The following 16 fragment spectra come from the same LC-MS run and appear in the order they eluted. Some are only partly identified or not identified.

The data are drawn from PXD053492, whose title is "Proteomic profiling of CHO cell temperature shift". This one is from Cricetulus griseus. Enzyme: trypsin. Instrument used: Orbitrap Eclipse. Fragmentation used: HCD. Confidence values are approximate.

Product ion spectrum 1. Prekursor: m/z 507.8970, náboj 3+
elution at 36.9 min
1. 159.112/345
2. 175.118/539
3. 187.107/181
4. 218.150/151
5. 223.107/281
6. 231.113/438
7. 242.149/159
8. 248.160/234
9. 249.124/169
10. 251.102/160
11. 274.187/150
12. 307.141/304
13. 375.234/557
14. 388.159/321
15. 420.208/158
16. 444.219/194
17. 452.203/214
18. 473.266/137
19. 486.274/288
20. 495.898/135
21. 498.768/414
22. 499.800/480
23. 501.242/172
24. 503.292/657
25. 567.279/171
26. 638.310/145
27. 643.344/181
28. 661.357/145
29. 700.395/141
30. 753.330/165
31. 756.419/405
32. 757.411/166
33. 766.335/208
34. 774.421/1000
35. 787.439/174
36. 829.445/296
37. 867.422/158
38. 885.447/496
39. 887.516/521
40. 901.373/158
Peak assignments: y2 +C(+57.02)K = 307.14, y7 = 766.34, y8 2+ +H = 452.20, a2 = 249.12
Proposed sequence: EFNQVHGSISDC(+57.02)K isolated at M+1 (confidence 0.55)
Precursor neutral mass: 1520.669 Da (M+1 peak)

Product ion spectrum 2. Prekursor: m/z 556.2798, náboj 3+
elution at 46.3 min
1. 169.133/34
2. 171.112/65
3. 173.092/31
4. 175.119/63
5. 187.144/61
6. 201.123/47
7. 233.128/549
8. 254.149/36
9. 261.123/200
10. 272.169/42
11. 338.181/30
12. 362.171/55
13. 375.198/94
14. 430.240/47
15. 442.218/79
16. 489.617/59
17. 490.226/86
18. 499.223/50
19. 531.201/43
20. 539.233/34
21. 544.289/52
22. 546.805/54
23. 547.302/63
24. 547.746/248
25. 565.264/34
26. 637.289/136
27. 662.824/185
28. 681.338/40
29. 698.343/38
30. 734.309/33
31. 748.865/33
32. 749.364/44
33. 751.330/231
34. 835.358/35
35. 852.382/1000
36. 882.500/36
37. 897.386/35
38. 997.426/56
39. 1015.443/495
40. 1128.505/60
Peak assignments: y1 +R = 175.12, y4 +PTG = 430.24, y6 +HN = 681.34, y12 2+ = 662.82, y13 2+ +A = 698.34, y14 2+ +T = 748.87, b2 +AV = 171.11, b3-H2O = 254.15, y14 2+ 13C = 749.36
Proposed sequence: AVTAPVC(+57.02)SSIHNPTGR (confidence 0.90)
Monoisotopic mass: 1665.8257 Da
Backbone bonds with an ion: 6 of 15
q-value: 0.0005
Precursor neutral mass: 1665.818 Da
Order not fixed by the main ion series: A1-V2, P5-I10, H11-N12, P13-G15

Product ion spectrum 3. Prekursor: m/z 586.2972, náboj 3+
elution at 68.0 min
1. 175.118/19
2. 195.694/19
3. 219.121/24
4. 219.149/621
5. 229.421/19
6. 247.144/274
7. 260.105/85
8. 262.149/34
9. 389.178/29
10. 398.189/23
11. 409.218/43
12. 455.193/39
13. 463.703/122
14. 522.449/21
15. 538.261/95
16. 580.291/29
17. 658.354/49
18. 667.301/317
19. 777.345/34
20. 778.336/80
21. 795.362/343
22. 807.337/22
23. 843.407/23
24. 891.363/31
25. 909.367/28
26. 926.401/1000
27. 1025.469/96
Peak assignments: y1 +R = 175.12, y6 = 795.36, y6 2+ = 398.19, y7 +M = 926.40, y7 2+ = 463.70, y6-H2O = 777.35, y6-NH3 = 778.34, y6-H2O 2+ = 389.18, y7-NH3 = 909.37, y7-NH3 2+ = 455.19, precursor-NH3 3+ = 580.29
Proposed sequence: KGFIRLDMSEFQER isolated at M+1 (confidence 0.40)
Precursor neutral mass: 1755.870 Da (M+1 peak)

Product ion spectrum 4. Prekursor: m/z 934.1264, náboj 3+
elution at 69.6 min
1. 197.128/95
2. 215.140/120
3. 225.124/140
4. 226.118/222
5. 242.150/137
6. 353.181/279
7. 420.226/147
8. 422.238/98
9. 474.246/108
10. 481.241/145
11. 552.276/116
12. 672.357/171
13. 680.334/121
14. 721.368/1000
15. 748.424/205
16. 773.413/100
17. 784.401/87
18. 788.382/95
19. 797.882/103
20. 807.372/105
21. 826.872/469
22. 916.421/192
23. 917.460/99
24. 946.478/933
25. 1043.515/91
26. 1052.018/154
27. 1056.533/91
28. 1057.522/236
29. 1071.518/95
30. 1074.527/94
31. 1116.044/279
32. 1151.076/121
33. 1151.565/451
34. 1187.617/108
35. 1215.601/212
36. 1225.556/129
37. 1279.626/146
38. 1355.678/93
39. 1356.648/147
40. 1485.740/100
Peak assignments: y3 +C(+57.02)IK = 420.23, y6 +PGF = 721.37, y8 +PQ = 946.48, y9 +Q = 1074.53, y10 +I = 1187.62, y18 2+ = 1052.02, y19 2+ +Q = 1116.04, y20 2+ +A = 1151.57, y21 2+ +Q = 1215.60, y22 2+ +Q = 1279.63, b14 2+ = 807.37, y9-NH3 = 1057.52, y18-NH3 2+ = 1043.52, b2-H2O = 225.12, b3-H2O = 353.18, b4-H2O = 481.24, b5-H2O = 552.28, b6-H2O = 680.33, a2 = 215.14, internal QP = 226.12, internal LQ = 242.15
Proposed sequence: ELQQAQTDRPESTQ(+0.98)IQPQPGFC(+57.02)IK (confidence 0.60); else ELQQAQ(+0.98)TDRPESTQIQPQPGFC(+57.02)IK (confidence 0.05)
These differ only in where the modification sits.
Precursor neutral mass: 2799.357 Da

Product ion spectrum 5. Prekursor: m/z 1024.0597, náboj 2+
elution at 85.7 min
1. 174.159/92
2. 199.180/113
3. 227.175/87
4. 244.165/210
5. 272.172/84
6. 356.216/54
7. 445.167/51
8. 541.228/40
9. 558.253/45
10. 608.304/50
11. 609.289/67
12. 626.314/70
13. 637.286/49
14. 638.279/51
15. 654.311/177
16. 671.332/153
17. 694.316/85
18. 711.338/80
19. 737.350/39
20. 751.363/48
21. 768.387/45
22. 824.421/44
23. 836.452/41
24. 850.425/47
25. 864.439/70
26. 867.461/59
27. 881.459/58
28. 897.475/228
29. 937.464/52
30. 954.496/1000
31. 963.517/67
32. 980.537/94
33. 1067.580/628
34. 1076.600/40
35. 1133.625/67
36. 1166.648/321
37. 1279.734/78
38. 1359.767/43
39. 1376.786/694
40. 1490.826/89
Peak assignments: y2 +PK = 244.17, y8 = 897.48, y9 +G = 954.50, y10 +L = 1067.58, y11 +V = 1166.65, y12 +I = 1279.73, y13 +P = 1376.79, y14 +N = 1490.83, b2 +LI = 227.18, b3 +E = 356.22, b6 +SNN = 671.33, b7 +P = 768.39, b9 +IV = 980.54, y9-NH3 = 937.46, y13-NH3 = 1359.77, b6-NH3 = 654.31, b7-NH3 = 751.36, b8-NH3 = 864.44, b9-NH3 = 963.52, b10-NH3 = 1076.60, b11-NH3 = 1133.63, a2 = 199.18, internal ESNN = 445.17
Proposed sequence: LIESNNPIVLGPNNTNLPK (confidence 0.99)
Monoisotopic mass: 2046.1110 Da
Backbone bonds with an ion: 10 of 18
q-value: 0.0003
Precursor neutral mass: 2046.105 Da
Order not fixed by the main ion series: S4-N5, P12-L17, P18-K19

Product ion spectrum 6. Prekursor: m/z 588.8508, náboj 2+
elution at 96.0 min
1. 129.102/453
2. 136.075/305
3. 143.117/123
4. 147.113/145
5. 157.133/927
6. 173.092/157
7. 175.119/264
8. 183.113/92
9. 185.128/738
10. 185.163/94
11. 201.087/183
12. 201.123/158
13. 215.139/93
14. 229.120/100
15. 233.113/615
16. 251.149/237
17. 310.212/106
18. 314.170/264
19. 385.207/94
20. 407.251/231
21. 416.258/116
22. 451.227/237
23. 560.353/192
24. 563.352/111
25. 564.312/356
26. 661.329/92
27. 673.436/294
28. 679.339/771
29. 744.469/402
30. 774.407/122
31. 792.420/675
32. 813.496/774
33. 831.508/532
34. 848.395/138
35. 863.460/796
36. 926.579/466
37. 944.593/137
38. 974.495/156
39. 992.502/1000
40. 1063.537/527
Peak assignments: y2 +VD = 233.11, b2 +LH = 251.15, b5 +PVI = 560.35, b6 +L = 673.44, b7 +A = 744.47, b8 +S = 831.51, b8 2+ = 416.26, b9 +I = 944.59, b8-H2O = 813.50, b8-H2O 2+ = 407.25, b9-H2O = 926.58, internal PVI = 310.21
Proposed sequence: LHPVILASIVD (confidence 0.99)
Monoisotopic mass: 1175.6914 Da
Backbone bonds with an ion: 6 of 10
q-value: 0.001
Taxon: Cricetulus griseus
Precursor neutral mass: 1175.687 Da
Order not fixed by the main ion series: L1-H2, P3-I5, V10-D11

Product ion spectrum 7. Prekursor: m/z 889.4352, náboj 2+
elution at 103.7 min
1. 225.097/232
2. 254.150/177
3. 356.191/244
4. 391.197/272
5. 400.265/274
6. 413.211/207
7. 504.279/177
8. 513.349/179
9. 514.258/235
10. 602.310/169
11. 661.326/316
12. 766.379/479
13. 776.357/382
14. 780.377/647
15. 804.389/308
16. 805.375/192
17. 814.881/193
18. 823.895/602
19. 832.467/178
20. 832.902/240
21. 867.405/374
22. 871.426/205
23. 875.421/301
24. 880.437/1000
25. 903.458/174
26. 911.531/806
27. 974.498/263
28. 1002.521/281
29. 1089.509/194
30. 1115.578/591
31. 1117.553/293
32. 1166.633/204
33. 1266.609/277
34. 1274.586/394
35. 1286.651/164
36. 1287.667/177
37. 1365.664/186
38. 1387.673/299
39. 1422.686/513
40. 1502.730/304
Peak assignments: y3 +HSL = 356.19, y4 +G = 413.21, y5 +T = 514.26, y6 +F = 661.33, y7 +D = 776.36, y8 +V = 875.42, y9 +V = 974.50, y10 +D = 1089.51, y12 +GQ = 1274.59, y13 +L = 1387.67, y14 +D = 1502.73, b3 +KFD = 391.20, b4 +L = 504.28, b7 +GQD = 804.39, b8 +V = 903.46, b9 +V = 1002.52, b10 +D = 1117.55, b12 +FT = 1365.66, b13 +G = 1422.69, b14 2+ +H = 780.38, b15 2+ +S = 823.90, b15-H2O 2+ = 814.88, precursor-H2O 2+ = 880.44, internal HS = 225.10
Proposed sequence: KFDLGQDVVDFTGHSL (confidence 0.99)
Monoisotopic mass: 1776.8683 Da
Backbone bonds with an ion: 13 of 15
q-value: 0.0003
Precursor neutral mass: 1776.856 Da
Order not fixed by the main ion series: K1-F2, G5-Q6

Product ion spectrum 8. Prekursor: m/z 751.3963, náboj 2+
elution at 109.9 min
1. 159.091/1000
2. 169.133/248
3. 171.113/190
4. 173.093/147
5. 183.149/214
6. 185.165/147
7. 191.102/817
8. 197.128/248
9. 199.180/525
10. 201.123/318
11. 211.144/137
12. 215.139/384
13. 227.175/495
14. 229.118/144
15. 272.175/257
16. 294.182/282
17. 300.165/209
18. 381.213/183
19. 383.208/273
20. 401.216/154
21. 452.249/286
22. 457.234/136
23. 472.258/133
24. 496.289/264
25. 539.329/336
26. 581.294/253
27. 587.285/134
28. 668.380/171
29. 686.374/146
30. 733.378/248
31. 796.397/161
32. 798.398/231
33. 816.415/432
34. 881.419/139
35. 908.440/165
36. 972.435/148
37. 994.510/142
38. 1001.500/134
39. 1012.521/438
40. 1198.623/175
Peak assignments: y2 +TA = 191.10, y6 = 686.37, b2 +IL = 227.18, b8 = 816.42, b10 +PV = 1012.52, b11 +W = 1198.62, y2-H2O = 173.09, y4-H2O = 472.26, y6-H2O = 668.38, b8-H2O = 798.40, b10-H2O = 994.51, a2 = 199.18, internal PV-CO = 169.13, internal PV = 197.13, internal LT = 215.14, internal PVW = 383.21, internal WLT = 401.22, internal PVWL = 496.29, imm. W = 159.09
Proposed sequence: ILAESSSQPVWLTA (confidence 0.85)
Monoisotopic mass: 1500.7824 Da
Backbone bonds with an ion: 5 of 13
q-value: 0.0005
Precursor neutral mass: 1500.778 Da
Order not fixed by the main ion series: A3-Q8, P9-V10, T13-A14

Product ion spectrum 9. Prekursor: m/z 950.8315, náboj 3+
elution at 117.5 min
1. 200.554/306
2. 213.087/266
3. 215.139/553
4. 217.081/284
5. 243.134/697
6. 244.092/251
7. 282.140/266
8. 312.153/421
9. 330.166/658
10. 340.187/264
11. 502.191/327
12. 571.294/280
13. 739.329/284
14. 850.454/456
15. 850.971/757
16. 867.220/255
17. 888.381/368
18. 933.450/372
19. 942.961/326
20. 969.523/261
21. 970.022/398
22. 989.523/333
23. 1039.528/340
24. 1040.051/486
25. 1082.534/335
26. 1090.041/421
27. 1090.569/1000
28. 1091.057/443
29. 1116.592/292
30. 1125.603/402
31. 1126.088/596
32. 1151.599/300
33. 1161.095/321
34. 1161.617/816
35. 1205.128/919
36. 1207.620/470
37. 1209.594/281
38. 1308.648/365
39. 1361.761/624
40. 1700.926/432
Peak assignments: y15 = 1700.93, y15 2+ = 850.97, y18 2+ +TFE = 1039.53, y19 2+ +T = 1090.04, y20 2+ +A = 1125.60, y21 2+ +A = 1161.10, b2 +LE = 243.13, b3 +S = 330.17, y20-H2O 2+ = 1116.59, b3-H2O = 312.15, a2 = 215.14, internal EPL = 340.19
Proposed sequence: LESLSAATTFEPLEPVKDTDIQ(+0.98)GFLK (confidence 0.60); else LESLSAATTFEPLEPVKDTDIQGFLK isolated at M+1 (confidence 0.10)
The extra dalton could be deamidation or an isotope peak.
Precursor neutral mass: 2849.473 Da

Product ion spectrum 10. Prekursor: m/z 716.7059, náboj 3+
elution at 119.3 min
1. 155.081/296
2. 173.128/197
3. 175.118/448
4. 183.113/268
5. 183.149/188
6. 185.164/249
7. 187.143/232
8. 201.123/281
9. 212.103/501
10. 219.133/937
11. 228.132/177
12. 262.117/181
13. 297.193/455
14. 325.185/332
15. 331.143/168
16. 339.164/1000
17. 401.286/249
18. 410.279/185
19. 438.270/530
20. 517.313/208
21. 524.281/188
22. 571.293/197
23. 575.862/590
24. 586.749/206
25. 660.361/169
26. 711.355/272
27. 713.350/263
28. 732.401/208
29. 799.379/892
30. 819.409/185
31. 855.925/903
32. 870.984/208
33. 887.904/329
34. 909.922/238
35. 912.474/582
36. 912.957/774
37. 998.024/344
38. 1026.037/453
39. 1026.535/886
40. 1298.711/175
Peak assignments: y1 +R = 175.12, y7 = 732.40, y13 2+ = 713.35, y15 2+ +GD = 799.38, y16 2+ +L = 855.93, y17 2+ +L = 912.47, y20 2+ +GGL = 1026.04, b2 +PG = 155.08, b3 +G = 212.10, b4 +L = 325.19, b5 +L = 438.27, a4 = 297.19, internal GGL = 228.13, y20 2+ 13C = 1026.54
Proposed sequence: PGGLLLGDLAPNFEANTTIGR with a sodium ion in place of a proton (+21.982 Da) (unlocalised) (confidence 0.40)
Precursor neutral mass: 2147.096 Da

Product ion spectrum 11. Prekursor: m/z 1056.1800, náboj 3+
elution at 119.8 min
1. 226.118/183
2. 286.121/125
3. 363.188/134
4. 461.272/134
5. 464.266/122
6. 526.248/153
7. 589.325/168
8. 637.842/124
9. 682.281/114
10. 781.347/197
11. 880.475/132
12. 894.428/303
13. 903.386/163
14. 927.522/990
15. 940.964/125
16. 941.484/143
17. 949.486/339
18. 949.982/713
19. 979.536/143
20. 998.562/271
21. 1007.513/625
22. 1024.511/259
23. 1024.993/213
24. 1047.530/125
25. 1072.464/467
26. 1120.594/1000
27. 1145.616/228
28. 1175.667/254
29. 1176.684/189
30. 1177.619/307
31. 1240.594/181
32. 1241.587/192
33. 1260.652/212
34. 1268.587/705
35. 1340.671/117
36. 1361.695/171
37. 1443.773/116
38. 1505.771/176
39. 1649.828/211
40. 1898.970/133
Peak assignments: y3 +SEK = 363.19, y4 +Y = 526.25, y7 +QII = 880.48, y8 +V = 979.54, y10 +PV = 1175.67, y13 +GPN = 1443.77, y17 = 1898.97, y17 2+ = 949.98, b9 = 1072.46, b11 +PV = 1268.59, y17-H2O 2+ = 940.96, a11 = 1240.59, a11 13C = 1241.59
Proposed sequence: DRAEWADIDPVPQN(+0.98)DGPNPVVQIIYSEK (confidence 0.35); else DRAEWADIDPVPQNDGPNPVVQIIYSEK isolated at M+1 (confidence 0.30); else DRAEWADIDPVPQ(+0.98)NDGPNPVVQIIYSEK (confidence 0.15)
Precursor neutral mass: 3165.518 Da

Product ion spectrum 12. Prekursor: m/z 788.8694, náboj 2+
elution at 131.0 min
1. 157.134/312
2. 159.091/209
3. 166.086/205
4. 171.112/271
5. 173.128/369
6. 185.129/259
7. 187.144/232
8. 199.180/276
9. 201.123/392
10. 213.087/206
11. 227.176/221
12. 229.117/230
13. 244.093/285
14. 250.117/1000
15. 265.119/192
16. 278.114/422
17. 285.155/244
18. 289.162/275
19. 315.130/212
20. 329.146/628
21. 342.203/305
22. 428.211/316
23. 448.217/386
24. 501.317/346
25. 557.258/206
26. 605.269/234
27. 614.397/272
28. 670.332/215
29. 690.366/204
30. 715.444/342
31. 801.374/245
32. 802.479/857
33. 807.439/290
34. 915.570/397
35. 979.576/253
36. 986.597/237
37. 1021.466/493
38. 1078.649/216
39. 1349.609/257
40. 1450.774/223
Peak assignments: y1 +F = 166.09, y2 +Y = 329.15, b2 +IA = 185.13, b4 +QD = 428.21, b6 +LE = 670.33, b7 +M = 801.37, b9 +YG = 1021.47, a2 = 157.13, internal GIN = 285.16, internal AQD = 315.13, internal YGIN = 448.22
Proposed sequence: IAQDLEMYGINYF (confidence 0.99)
Monoisotopic mass: 1575.7279 Da
Backbone bonds with an ion: 7 of 12
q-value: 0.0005
Precursor neutral mass: 1575.724 Da
Order not fixed by the main ion series: I1-A2, Q3-D4, L5-E6, Y8-G9, I10-N11

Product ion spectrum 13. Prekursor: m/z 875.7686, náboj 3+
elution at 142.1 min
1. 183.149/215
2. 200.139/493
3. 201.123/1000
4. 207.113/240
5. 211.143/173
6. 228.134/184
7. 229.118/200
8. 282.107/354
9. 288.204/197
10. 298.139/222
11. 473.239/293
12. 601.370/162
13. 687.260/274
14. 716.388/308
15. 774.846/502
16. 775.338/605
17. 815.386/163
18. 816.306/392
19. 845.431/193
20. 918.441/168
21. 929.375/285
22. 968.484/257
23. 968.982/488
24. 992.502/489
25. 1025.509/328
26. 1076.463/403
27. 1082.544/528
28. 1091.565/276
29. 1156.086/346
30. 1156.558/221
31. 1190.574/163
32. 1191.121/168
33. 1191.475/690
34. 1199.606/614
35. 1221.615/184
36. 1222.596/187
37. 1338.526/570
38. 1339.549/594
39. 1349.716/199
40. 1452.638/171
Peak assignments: -
Proposed sequence: no confident match
Precursor neutral mass: 2624.284 Da

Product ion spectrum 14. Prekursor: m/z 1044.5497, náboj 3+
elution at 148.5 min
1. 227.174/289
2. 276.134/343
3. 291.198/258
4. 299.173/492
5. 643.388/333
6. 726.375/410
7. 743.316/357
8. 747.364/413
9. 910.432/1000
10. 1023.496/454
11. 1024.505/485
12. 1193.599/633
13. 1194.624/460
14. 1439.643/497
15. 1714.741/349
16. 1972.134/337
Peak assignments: y6 = 747.36, y7 +Y = 910.43, y8 +L = 1023.50, y10 +AV = 1193.60, b3 +ANL = 299.17, internal LL = 227.17, y8 13C = 1024.51
Proposed sequence: ANLYLLPTGEVVYFVASVAVLYSVEEQR isolated at M+2 (confidence 0.60)
Precursor neutral mass: 3130.627 Da (M+2 peak)

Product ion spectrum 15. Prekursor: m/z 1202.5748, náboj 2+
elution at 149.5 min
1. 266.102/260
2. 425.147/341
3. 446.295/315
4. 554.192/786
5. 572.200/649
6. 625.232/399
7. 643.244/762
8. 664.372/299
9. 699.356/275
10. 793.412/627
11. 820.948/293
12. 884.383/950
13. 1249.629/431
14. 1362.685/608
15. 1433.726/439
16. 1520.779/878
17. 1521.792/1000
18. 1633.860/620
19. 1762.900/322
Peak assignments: y4 = 446.30, y6 +SM = 664.37, y7 +E = 793.41, y11 = 1249.63, y14 +SAI = 1520.78, y15 +L = 1633.86, b5 = 572.20, b6 +A = 643.24, b8 +QL = 884.38, b4-H2O = 425.15, b5-H2O = 554.19, b6-H2O = 625.23, y14 13C = 1521.79
Proposed sequence: C(+39.99)TPTEAQLSAIDDLIESMSLVK (confidence 0.35)
Precursor neutral mass: 2403.135 Da

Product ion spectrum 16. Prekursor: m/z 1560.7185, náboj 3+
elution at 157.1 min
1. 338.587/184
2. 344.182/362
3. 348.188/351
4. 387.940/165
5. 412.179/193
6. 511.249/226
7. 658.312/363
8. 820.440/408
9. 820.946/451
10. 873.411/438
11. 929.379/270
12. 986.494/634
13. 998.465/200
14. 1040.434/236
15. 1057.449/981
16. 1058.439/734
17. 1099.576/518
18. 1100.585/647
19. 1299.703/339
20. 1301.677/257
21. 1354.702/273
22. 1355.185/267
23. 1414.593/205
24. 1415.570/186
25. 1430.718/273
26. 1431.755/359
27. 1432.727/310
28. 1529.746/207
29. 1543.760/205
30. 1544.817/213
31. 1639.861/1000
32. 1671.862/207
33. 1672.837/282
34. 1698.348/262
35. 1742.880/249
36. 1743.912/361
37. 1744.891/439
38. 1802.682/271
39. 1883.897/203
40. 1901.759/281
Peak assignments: y3 +SNK = 348.19, y4 +Y = 511.25, y5 +F = 658.31, y7 +NT = 873.41, y8 +I = 986.49, y9 +I = 1099.58, y11 +SL = 1299.70, y12 +M = 1430.72, y14 +QL = 1671.86, y15 +A = 1742.88, b8 = 929.38, b9 +Q(+0.98) = 1058.44, b12 +PME = 1415.57, b15 +EEE = 1802.68, b16 +V = 1901.76, b9-H2O = 1040.43, y9 13C = 1100.59
Proposed sequence: PEETQTQDQ(+0.98)PMEEEEVETFAFQAEIAQLMSLIINTFYSNK (confidence 0.65); else PEETQTQDQPMEEEEVETFAFQAEIAQ(+0.98)LMSLIINTFYSNK (confidence 0.05)
These differ only in where the modification sits.
Precursor neutral mass: 4679.134 Da